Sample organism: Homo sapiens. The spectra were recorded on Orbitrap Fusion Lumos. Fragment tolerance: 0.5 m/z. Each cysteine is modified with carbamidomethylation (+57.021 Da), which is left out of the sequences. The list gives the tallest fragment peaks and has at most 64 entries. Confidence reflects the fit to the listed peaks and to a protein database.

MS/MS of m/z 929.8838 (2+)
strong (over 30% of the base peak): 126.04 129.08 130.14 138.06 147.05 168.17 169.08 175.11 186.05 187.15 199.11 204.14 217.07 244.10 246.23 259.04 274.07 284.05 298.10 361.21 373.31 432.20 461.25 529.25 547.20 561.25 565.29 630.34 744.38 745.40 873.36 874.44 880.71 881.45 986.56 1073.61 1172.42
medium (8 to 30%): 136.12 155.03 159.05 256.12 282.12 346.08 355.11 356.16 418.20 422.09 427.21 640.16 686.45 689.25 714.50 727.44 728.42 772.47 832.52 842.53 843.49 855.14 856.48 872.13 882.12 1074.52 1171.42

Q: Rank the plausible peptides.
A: VSEEDQSLENS(ph)EADVK [firm]

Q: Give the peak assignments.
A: y1-H2O 129.08 | y1 147.05 | a2 159.05 | b2-H2O 169.08 | y2 246.23 | b3-H2O 298.10 | y3 361.21 | b4-H2O 427.21 | y4 432.20 | y5 561.25 | y6-H3PO4 630.34 | y6 728.42 | y7-H3PO4 744.38 | y7-H3PO4 13C 745.40 | y13^2 772.47 | y8-H3PO4 873.36 | y8-H3PO4 13C 874.44 | parent-H3PO4^2 880.71 | y9-H3PO4 986.56 | y10 1171.42

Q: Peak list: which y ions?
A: y1, y2, y3, y4, y5, y6, y10 and y13.